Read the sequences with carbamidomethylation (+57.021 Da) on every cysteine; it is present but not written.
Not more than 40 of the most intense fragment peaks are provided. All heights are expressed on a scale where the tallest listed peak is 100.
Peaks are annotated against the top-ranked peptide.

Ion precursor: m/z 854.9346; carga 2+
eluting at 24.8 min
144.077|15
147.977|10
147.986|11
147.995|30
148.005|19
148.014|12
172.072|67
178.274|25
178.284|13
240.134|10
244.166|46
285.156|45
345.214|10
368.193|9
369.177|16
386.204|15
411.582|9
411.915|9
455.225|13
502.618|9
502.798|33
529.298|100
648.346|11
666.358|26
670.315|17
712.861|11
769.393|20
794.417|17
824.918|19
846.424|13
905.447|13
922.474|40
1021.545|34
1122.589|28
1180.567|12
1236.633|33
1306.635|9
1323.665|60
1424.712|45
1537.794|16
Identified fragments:
244.166,y(2) +PK
345.214,y(3) +T
529.298,y(5) +PS
666.358,y(6) +H
794.417,y(7) +Q
922.474,y(8) +Q
1021.545,y(9) +V
1122.589,y(10) +T
1236.633,y(11) +N
1323.665,y(12) +S
1424.712,y(13) +T
712.861,y(13) 2+
1537.794,y(14) +L
172.072,b(1) +[Carbamyl]-Q
285.156,b(2) +L
386.204,b(3) +T
1180.567,b(10)
648.346,y(6)-H2O
905.447,y(8)-NH3
1306.635,y(12)-NH3
368.193,b(3)-H2O
369.177,b(3)-NH3
455.225,b(4)-H2O
670.315,b(6)-H2O
144.077,a(1)
846.424,precursor-NH3 2+
Rank 1: [Carbamyl]-QLTSNTVQQHPSTPK (confidence 90%)
Formula: C71H117N23O26 | Theoretical neutral mass: 1707.8540 Da | Explained intensity: 76% | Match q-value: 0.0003 | Source protein: Nuclear factor of activated T-cells 5 (NFAT5, O94916) | Order not fixed by the main ion series: P11-S12, P14-K15

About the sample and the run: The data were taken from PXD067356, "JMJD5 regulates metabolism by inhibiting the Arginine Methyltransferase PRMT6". Organisms in this study: Homo sapiens and Mus musculus. Recorded for this sample: genotype: JMJD5 wild type. Proteolysis: trypsin. Precursors were fragmented using HCD; instrument: Orbitrap Fusion Lumos.